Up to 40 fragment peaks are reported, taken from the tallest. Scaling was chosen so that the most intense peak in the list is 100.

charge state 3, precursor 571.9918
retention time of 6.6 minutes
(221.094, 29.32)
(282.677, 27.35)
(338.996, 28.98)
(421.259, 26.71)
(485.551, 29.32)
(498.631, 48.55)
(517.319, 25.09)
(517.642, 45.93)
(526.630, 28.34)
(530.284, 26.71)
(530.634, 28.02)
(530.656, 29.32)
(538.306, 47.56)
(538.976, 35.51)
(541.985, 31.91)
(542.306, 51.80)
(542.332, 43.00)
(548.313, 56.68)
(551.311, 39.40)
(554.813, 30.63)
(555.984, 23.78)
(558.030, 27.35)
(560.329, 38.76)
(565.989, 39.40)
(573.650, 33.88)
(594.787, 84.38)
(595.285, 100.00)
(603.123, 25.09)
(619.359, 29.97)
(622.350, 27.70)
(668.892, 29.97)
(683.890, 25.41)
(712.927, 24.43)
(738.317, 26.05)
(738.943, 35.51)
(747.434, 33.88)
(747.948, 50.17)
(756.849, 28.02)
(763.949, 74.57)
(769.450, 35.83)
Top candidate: TSTVKKQVTKTYKMA, 60%
Precursor neutral mass: 1712.954 Da
Labelled peaks:
221.094: y2
712.927: y12^2+
538.306: y14^3+
747.434: b13^2+
595.285: y5-18
542.332: b10-18^2+
565.989: precursor-18^3+

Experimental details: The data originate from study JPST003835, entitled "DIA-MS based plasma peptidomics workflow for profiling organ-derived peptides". The sample was taken from Mus musculus. The sample: material: plasma; extract: endogenous peptide extract. No protease step here; the peptides were measured undigested. The mass spectrometer used for acquisition was timsTOF HT.